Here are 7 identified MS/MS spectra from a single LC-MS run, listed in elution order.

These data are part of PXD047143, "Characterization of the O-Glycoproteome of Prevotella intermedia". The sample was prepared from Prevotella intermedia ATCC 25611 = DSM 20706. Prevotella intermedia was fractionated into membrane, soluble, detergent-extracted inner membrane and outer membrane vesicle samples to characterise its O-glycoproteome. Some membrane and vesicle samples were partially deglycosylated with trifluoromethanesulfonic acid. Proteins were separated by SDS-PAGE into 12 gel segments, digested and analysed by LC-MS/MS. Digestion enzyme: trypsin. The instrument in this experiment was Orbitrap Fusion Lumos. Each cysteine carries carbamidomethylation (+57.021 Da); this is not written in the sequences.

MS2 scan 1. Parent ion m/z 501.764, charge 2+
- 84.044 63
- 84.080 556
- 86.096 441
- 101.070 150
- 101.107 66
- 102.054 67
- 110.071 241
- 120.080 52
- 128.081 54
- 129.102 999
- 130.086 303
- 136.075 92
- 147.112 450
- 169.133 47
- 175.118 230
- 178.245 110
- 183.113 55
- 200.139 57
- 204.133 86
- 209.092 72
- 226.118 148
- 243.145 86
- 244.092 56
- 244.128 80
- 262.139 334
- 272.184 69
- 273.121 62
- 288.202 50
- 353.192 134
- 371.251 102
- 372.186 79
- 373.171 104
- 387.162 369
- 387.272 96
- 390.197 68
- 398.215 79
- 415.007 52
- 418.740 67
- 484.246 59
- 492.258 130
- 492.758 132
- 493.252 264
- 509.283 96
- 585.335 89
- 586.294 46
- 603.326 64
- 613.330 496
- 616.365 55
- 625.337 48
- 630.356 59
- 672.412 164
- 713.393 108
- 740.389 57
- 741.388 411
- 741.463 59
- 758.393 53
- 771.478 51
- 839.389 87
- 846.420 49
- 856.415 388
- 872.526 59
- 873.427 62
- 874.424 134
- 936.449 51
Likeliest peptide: RDDLLQDK
Posterior probability: 0.99
Next best: -
Observed mass: 1001.513 Da
Labelled peaks:
- 84.044 63 (Imm-Q-NH3)
- 84.080 556 (Imm-K-NH3)
- 86.096 441 (Imm-L/I)
- 101.070 150 (Imm-Q)
- 101.107 66 (Imm-K)
- 102.054 67 (none)
- 110.071 241 (none)
- 120.080 52 (none)
- 128.081 54 (none)
- 129.102 999 (y1-H2O)
- 130.086 303 (y1-NH3)
- 136.075 92 (none)
- 147.112 450 (y1)
- 169.133 47 (none)
- 175.118 230 (none)
- 178.245 110 (none)
- 183.113 55 (none)
- 200.139 57 (none)
- 204.133 86 (none)
- 209.092 72 (none)
- 226.118 148 (none)
- 243.145 86 (none)
- 244.092 56 (internal QD)
- 244.128 80 (y2-H2O)
- 262.139 334 (y2)
- 272.184 69 (none)
- 273.121 62 (none)
- 288.202 50 (none)
- 353.192 134 (none)
- 371.251 102 (none)
- 372.186 79 (y3-H2O)
- 373.171 104 (y3-NH3)
- 387.162 369 (b3)
- 387.272 96 (none)
- 390.197 68 (y3)
- 398.215 79 (none)
- 415.007 52 (none)
- 418.740 67 (none)
- 484.246 59 (none)
- 492.258 130 (none)
- 492.758 132 (parent-H2O²⁺)
- 493.252 264 (parent-NH3²⁺)
- 509.283 96 (none)
- 585.335 89 (a5)
- 586.294 46 (none)
- 603.326 64 (none)
- 613.330 496 (b5)
- 616.365 55 (y5)
- 625.337 48 (none)
- 630.356 59 (none)
- 672.412 164 (none)
- 713.393 108 (a6)
- 740.389 57 (none)
- 741.388 411 (b6)
- 741.463 59 (none)
- 758.393 53 (none)
- 771.478 51 (none)
- 839.389 87 (b7-NH3)
- 846.420 49 (y7)
- 856.415 388 (b7)
- 872.526 59 (none)
- 873.427 62 (none)
- 874.424 134 (none)
- 936.449 51 (none)

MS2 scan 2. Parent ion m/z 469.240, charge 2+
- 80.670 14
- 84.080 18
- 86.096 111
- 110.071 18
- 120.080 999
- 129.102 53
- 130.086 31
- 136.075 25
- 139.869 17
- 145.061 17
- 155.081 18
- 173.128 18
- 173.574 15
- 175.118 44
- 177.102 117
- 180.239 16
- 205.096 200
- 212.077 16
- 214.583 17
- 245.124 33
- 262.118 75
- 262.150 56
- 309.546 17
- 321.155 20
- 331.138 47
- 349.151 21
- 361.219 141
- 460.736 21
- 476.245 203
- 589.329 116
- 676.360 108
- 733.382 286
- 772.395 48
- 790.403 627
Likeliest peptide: FGGSIDVSR
Posterior probability: 0.99
Next best: -
Observed mass: 936.465 Da
Labelled peaks:
- 80.670 14 (none)
- 84.080 18 (none)
- 86.096 111 (Imm-L/I)
- 110.071 18 (none)
- 120.080 999 (Imm-F)
- 129.102 53 (none)
- 130.086 31 (none)
- 136.075 25 (none)
- 139.869 17 (none)
- 145.061 17 (internal GS)
- 155.081 18 (none)
- 173.128 18 (none)
- 173.574 15 (none)
- 175.118 44 (y1)
- 177.102 117 (a2)
- 180.239 16 (none)
- 205.096 200 (b2)
- 212.077 16 (none)
- 214.583 17 (none)
- 245.124 33 (y2-NH3)
- 262.118 75 (b3)
- 262.150 56 (y2)
- 309.546 17 (none)
- 321.155 20 (a4)
- 331.138 47 (b4-H2O)
- 349.151 21 (b4)
- 361.219 141 (y3)
- 460.736 21 (none)
- 476.245 203 (y4)
- 589.329 116 (y5)
- 676.360 108 (y6)
- 733.382 286 (y7)
- 772.395 48 (y8-H2O)
- 790.403 627 (y8)

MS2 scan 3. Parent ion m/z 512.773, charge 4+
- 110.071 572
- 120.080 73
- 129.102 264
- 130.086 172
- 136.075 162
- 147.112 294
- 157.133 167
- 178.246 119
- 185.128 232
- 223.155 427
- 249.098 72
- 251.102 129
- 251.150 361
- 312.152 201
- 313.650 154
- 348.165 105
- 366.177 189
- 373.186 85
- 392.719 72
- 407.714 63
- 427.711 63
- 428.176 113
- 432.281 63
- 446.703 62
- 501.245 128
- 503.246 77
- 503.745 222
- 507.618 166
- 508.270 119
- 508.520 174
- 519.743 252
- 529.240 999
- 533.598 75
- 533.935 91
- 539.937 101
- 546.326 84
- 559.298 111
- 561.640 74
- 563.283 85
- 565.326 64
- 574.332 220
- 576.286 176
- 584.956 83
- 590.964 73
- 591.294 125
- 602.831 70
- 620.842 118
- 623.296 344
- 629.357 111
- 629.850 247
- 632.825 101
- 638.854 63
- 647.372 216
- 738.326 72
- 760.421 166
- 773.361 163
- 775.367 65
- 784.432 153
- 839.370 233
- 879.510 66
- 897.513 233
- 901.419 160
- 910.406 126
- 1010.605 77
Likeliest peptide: HIDYPFQHIIHTNATLK
Posterior probability: 0.99
Next best: -
Observed mass: 2047.063 Da
Labelled peaks:
- 110.071 572 (Imm-H)
- 120.080 73 (Imm-F)
- 129.102 264 (y1-H2O)
- 130.086 172 (y1-NH3)
- 136.075 162 (Imm-Y)
- 147.112 294 (y1)
- 157.133 167 (none)
- 178.246 119 (none)
- 185.128 232 (none)
- 223.155 427 (a2)
- 249.098 72 (none)
- 251.102 129 (none)
- 251.150 361 (b2)
- 312.152 201 (none)
- 313.650 154 (b5²⁺)
- 348.165 105 (b3-H2O)
- 366.177 189 (b3)
- 373.186 85 (internal PFQ)
- 392.719 72 (y7²⁺)
- 407.714 63 (none)
- 427.711 63 (none)
- 428.176 113 (none)
- 432.281 63 (y4)
- 446.703 62 (none)
- 501.245 128 (a4)
- 503.246 77 (none)
- 503.745 222 (none)
- 507.618 166 (none)
- 508.270 119 (parent-H2O⁴⁺)
- 508.520 174 (parent-NH3⁴⁺)
- 519.743 252 (b8²⁺)
- 529.240 999 (b4)
- 533.598 75 (none)
- 533.935 91 (none)
- 539.937 101 (none)
- 546.326 84 (y5)
- 559.298 111 (none)
- 561.640 74 (y14³⁺)
- 563.283 85 (b14³⁺)
- 565.326 64 (y10-H2O²⁺)
- 574.332 220 (y10²⁺)
- 576.286 176 (b9²⁺)
- 584.956 83 (none)
- 590.964 73 (none)
- 591.294 125 (none)
- 602.831 70 (none)
- 620.842 118 (none)
- 623.296 344 (none)
- 629.357 111 (y6-H2O)
- 629.850 247 (y11-NH3²⁺)
- 632.825 101 (b10²⁺)
- 638.854 63 (none)
- 647.372 216 (y6)
- 738.326 72 (none)
- 760.421 166 (y13²⁺)
- 773.361 163 (b6)
- 775.367 65 (none)
- 784.432 153 (y7)
- 839.370 233 (none)
- 879.510 66 (y8-H2O)
- 897.513 233 (y8)
- 901.419 160 (b7)
- 910.406 126 (none)
- 1010.605 77 (y9)
Likely interfering peptide: IATDPFM(ox)GR, 2+, precursor 512.25. Ions: b2 185.13, y5 623.30, y6 738.33, y7 839.37, y8 910.41

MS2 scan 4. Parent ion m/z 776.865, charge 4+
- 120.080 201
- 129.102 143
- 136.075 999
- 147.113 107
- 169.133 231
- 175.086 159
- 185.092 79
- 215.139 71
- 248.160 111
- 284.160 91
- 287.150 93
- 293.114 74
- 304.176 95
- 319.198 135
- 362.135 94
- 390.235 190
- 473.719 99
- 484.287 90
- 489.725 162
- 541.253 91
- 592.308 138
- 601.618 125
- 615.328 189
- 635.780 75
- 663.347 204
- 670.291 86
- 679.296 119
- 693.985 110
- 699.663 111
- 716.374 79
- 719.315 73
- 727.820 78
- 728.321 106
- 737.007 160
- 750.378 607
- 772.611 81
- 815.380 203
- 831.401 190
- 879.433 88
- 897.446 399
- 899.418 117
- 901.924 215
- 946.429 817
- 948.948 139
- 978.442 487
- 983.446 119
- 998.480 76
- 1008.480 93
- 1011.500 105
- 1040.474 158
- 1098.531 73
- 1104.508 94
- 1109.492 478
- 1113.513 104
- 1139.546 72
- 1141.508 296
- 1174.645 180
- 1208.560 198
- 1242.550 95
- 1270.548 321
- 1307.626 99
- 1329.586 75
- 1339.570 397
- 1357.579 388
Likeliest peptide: IRDVMTDDYVVKDHDYNQFSAW(ox)AATK
Posterior probability: 0.99
Next best: -
Observed mass: 3103.431 Da
Labelled peaks:
- 120.080 201 (Imm-F)
- 129.102 143 (y1-H2O)
- 136.075 999 (Imm-Y)
- 147.113 107 (y1)
- 169.133 231 (none)
- 175.086 159 (none)
- 185.092 79 (none)
- 215.139 71 (none)
- 248.160 111 (y2)
- 284.160 91 (none)
- 287.150 93 (none)
- 293.114 74 (none)
- 304.176 95 (none)
- 319.198 135 (y3)
- 362.135 94 (none)
- 390.235 190 (y4)
- 473.719 99 (b8²⁺)
- 484.287 90 (b4)
- 489.725 162 (none)
- 541.253 91 (none)
- 592.308 138 (y5)
- 601.618 125 (b15³⁺)
- 615.328 189 (b5)
- 635.780 75 (none)
- 663.347 204 (y6)
- 670.291 86 (none)
- 679.296 119 (none)
- 693.985 110 (b17³⁺)
- 699.663 111 (none)
- 716.374 79 (b6)
- 719.315 73 (none)
- 727.820 78 (none)
- 728.321 106 (none)
- 737.007 160 (none)
- 750.378 607 (y7)
- 772.611 81 (parent-NH3⁴⁺)
- 815.380 203 (none)
- 831.401 190 (b7)
- 879.433 88 (y8-H2O)
- 897.446 399 (y8)
- 899.418 117 (y15²⁺)
- 901.924 215 (b15²⁺)
- 946.429 817 (b8)
- 948.948 139 (y16²⁺)
- 978.442 487 (none)
- 983.446 119 (b16²⁺)
- 998.480 76 (y17²⁺)
- 1008.480 93 (y9-NH3)
- 1011.500 105 (none)
- 1040.474 158 (b17²⁺)
- 1098.531 73 (none)
- 1104.508 94 (b18²⁺)
- 1109.492 478 (b9)
- 1113.513 104 (none)
- 1139.546 72 (y10)
- 1141.508 296 (none)
- 1174.645 180 (none)
- 1208.560 198 (b10)
- 1242.550 95 (none)
- 1270.548 321 (none)
- 1307.626 99 (b11)
- 1329.586 75 (none)
- 1339.570 397 (none)
- 1357.579 388 (none)

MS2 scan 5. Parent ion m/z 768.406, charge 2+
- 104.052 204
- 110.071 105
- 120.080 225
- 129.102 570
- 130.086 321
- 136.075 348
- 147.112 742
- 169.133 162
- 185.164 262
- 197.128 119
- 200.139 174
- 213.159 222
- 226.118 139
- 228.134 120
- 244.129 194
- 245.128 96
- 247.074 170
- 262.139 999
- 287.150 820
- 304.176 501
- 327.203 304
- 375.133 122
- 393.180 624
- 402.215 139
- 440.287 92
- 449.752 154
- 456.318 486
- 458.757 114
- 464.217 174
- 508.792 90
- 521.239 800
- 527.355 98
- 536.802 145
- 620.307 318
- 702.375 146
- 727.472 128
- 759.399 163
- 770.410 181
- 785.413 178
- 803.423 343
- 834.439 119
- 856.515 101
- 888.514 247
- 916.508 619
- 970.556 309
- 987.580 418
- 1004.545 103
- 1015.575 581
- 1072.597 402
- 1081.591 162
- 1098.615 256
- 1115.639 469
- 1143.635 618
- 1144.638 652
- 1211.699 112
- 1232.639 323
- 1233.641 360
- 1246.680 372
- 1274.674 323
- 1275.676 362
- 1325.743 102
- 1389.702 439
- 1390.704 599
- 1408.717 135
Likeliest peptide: FRPMGLTLVGAMDK
Posterior probability: 0.99
Next best: -
Observed mass: 1534.797 Da
Labelled peaks:
- 104.052 204 (Imm-M)
- 110.071 105 (none)
- 120.080 225 (Imm-F)
- 129.102 570 (y1-H2O)
- 130.086 321 (y1-NH3)
- 136.075 348 (none)
- 147.112 742 (y1)
- 169.133 162 (none)
- 185.164 262 (internal LV-CO)
- 197.128 119 (none)
- 200.139 174 (none)
- 213.159 222 (internal LV)
- 226.118 139 (none)
- 228.134 120 (internal VGA)
- 244.129 194 (y2-H2O)
- 245.128 96 (none)
- 247.074 170 (internal MD)
- 262.139 999 (y2)
- 287.150 820 (b2-NH3)
- 304.176 501 (b2)
- 327.203 304 (none)
- 375.133 122 (internal GAMD)
- 393.180 624 (y3)
- 402.215 139 (b7²⁺)
- 440.287 92 (none)
- 449.752 154 (b8-H2O²⁺)
- 456.318 486 (none)
- 458.757 114 (b8²⁺)
- 464.217 174 (y4)
- 508.792 90 (none)
- 521.239 800 (y5)
- 527.355 98 (none)
- 536.802 145 (b10²⁺)
- 620.307 318 (y6)
- 702.375 146 (b6)
- 727.472 128 (none)
- 759.399 163 (parent-H2O²⁺)
- 770.410 181 (none)
- 785.413 178 (b7-H2O)
- 803.423 343 (b7)
- 834.439 119 (y8)
- 856.515 101 (none)
- 888.514 247 (a8)
- 916.508 619 (b8)
- 970.556 309 (none)
- 987.580 418 (a9)
- 1004.545 103 (y10)
- 1015.575 581 (b9)
- 1072.597 402 (b10)
- 1081.591 162 (none)
- 1098.615 256 (none)
- 1115.639 469 (a11)
- 1143.635 618 (b11)
- 1144.638 652 (b11 M+1)
- 1211.699 112 (none)
- 1232.639 323 (y12)
- 1233.641 360 (y12 M+1)
- 1246.680 372 (a12)
- 1274.674 323 (b12)
- 1275.676 362 (b12 M+1)
- 1325.743 102 (none)
- 1389.702 439 (b13)
- 1390.704 599 (b13 M+1)
- 1408.717 135 (none)

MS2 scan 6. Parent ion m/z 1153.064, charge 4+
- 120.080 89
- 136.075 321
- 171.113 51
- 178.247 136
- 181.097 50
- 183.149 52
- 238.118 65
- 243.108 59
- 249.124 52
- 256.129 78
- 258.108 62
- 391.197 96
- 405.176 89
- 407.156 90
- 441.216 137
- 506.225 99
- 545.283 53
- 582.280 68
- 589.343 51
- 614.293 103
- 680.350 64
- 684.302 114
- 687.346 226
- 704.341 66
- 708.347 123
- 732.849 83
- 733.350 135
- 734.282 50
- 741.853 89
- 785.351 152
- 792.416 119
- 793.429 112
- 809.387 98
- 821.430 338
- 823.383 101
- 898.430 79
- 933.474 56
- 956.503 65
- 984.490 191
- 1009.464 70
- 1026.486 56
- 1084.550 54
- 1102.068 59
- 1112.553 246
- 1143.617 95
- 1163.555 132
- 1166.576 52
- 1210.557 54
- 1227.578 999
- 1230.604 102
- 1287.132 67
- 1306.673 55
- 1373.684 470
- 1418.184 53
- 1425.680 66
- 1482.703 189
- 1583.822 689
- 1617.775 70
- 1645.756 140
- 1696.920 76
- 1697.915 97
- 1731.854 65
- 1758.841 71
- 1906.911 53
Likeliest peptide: RPYQYLYQDPTGYIFMNQETFEQIPIPLHQITGADYMK
Posterior probability: 0.99
Next best: -
Observed mass: 4608.227 Da
Labelled peaks:
- 120.080 89 (Imm-F)
- 136.075 321 (Imm-Y)
- 171.113 51 (none)
- 178.247 136 (none)
- 181.097 50 (none)
- 183.149 52 (none)
- 238.118 65 (internal PTG-H2O)
- 243.108 59 (internal NQ)
- 249.124 52 (internal TF)
- 256.129 78 (internal PTG)
- 258.108 62 (internal QE)
- 391.197 96 (none)
- 405.176 89 (internal FEQ)
- 407.156 90 (internal YQD)
- 441.216 137 (y3)
- 506.225 99 (internal QETF)
- 545.283 53 (b4)
- 582.280 68 (y10²⁺)
- 589.343 51 (internal PLHQI)
- 614.293 103 (b9²⁺)
- 680.350 64 (a5)
- 684.302 114 (y6)
- 687.346 226 (y12²⁺)
- 704.341 66 (b11-H2O²⁺)
- 708.347 123 (b5)
- 732.849 83 (b12-H2O²⁺)
- 733.350 135 (b12-NH3²⁺)
- 734.282 50 (none)
- 741.853 89 (b12²⁺)
- 785.351 152 (y7)
- 792.416 119 (y14²⁺)
- 793.429 112 (a6)
- 809.387 98 (none)
- 821.430 338 (b6)
- 823.383 101 (b13²⁺)
- 898.430 79 (y8)
- 933.474 56 (none)
- 956.503 65 (a7)
- 984.490 191 (b7)
- 1009.464 70 (y9-NH3)
- 1026.486 56 (y9)
- 1084.550 54 (a8)
- 1102.068 59 (none)
- 1112.553 246 (b8)
- 1143.617 95 (none)
- 1163.555 132 (y10)
- 1166.576 52 (y30³⁺)
- 1210.557 54 (b9-NH3)
- 1227.578 999 (b9)
- 1230.604 102 (none)
- 1287.132 67 (y22²⁺)
- 1306.673 55 (none)
- 1373.684 470 (y12)
- 1418.184 53 (none)
- 1425.680 66 (b11)
- 1482.703 189 (b12)
- 1583.822 689 (y14)
- 1617.775 70 (a13)
- 1645.756 140 (b13)
- 1696.920 76 (y15)
- 1697.915 97 (y15 M+1)
- 1731.854 65 (none)
- 1758.841 71 (b14)
- 1906.911 53 (none)

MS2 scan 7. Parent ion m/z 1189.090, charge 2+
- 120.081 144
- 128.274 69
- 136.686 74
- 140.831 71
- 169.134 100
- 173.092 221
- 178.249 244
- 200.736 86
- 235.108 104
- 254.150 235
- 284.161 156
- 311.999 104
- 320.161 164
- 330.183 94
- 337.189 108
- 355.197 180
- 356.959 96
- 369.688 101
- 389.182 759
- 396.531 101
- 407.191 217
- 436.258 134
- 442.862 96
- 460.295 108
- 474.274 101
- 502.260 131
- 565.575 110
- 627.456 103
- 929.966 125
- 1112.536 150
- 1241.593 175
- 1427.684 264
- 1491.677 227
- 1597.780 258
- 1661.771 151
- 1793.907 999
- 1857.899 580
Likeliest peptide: TAFSIPVGISYEYENVM(ox)LTAR
Posterior probability: 0.90
Next best: -
Observed mass: 2376.165 Da
Labelled peaks:
- 120.081 144 (Imm-F)
- 128.274 69 (none)
- 136.686 74 (none)
- 140.831 71 (none)
- 169.134 100 (none)
- 173.092 221 (b2)
- 178.249 244 (none)
- 200.736 86 (none)
- 235.108 104 (internal FS)
- 254.150 235 (internal PVG)
- 284.161 156 (none)
- 311.999 104 (none)
- 320.161 164 (b3)
- 330.183 94 (y3-NH3)
- 337.189 108 (none)
- 355.197 180 (none)
- 356.959 96 (none)
- 369.688 101 (none)
- 389.182 759 (b4-H2O)
- 396.531 101 (none)
- 407.191 217 (b4)
- 436.258 134 (none)
- 442.862 96 (none)
- 460.295 108 (y4)
- 474.274 101 (none)
- 502.260 131 (b5-H2O)
- 565.575 110 (none)
- 627.456 103 (none)
- 929.966 125 (none)
- 1112.536 150 (y9)
- 1241.593 175 (y10)
- 1427.684 264 (y12-CH4SO)
- 1491.677 227 (y12)
- 1597.780 258 (y14-CH4SO)
- 1661.771 151 (y14)
- 1793.907 999 (y16-CH4SO)
- 1857.899 580 (y16)